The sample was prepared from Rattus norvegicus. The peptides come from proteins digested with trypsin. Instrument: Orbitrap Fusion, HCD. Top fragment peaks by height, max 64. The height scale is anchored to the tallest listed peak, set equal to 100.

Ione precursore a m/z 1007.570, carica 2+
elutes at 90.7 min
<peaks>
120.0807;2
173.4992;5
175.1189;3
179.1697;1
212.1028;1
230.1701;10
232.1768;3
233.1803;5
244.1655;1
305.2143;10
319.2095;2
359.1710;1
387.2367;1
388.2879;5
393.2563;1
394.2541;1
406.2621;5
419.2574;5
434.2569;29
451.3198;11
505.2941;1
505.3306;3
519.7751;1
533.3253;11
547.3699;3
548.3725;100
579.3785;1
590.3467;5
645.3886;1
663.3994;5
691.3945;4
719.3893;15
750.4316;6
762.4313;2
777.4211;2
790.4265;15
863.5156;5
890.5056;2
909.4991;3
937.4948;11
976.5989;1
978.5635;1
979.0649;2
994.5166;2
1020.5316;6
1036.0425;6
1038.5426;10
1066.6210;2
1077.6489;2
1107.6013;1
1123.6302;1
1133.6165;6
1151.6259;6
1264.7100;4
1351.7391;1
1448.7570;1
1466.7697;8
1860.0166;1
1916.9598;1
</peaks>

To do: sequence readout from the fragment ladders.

Converting the precursor at m/z 1007.570 (2+) to neutral mass gives 2013.125 Da.

y fragments, read from the C-terminus, starting with one water and one proton (19.018):
y1 451.3198: +432.3020 = K(+304.21)
y2 548.3725: +97.0527 = P
y3 663.3994: +115.0269 = D
y4 750.4316: +87.0322 = S
y5 863.5156: +113.0840 = L/I
y6 976.5989: +113.0833 = L/I
y7 1077.6489: +101.0500 = T
How far from the last y ion to MH+? 936.48 = an unassigned stretch

b series | from N-terminus | start H+ (1.007):
b1 434.2569: +433.2496 = E with the terminal +304.21
b2 533.3253: +99.0684 = V
b3 590.3467: +57.0214 = G
b4 719.3893: +129.0426 = E
b5 790.4265: +71.0372 = A
b6 937.4948: +147.0683 = F
b7 1038.5426: +101.0478 = T
b8 1151.6259: +113.0833 = L/I
b9 1264.7100: +113.0841 = L/I
b10 1351.7391: +87.0291 = S
b11 1466.7697: +115.0306 = D
Last b -> MH+ - H2O (whole peptide): 529.35 = possibly K(+304.21) + P (order not shown)

(+304.21)-EVGEAFTILSDPK(+304.21) is the matched peptide, and its calculated mass is 2013.128 Da. The ladders do not distinguish L from I.

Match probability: 0.99
Identified fragments: [(451.3198, "y(1)"), (548.3725, "y(2)"), (663.3994, "y(3)"), (750.4316, "y(4)"), (863.5156, "y(5)"), (976.5989, "y(6)"), (1077.6489, "y(7)"), (434.2569, "b(1)"), (533.3253, "b(2)"), (590.3467, "b(3)"), (719.3893, "b(4)"), (790.4265, "b(5)"), (937.4948, "b(6)"), (1038.5426, "b(7)"), (1151.6259, "b(8)"), (1264.7100, "b(9)"), (1351.7391, "b(10)"), (1466.7697, "b(11)"), (645.3886, "y(3)-H2O"), (1020.5316, "b(7)-H2O"), (1133.6165, "b(8)-H2O"), (1448.7570, "b(11)-H2O"), (406.2621, "a(1)"), (505.3306, "a(2)"), (691.3945, "a(4)"), (762.4313, "a(5)"), (909.4991, "a(6)"), (1123.6302, "a(8)"), (120.0807, "imm(F)"), (305.2143, "tag ion")]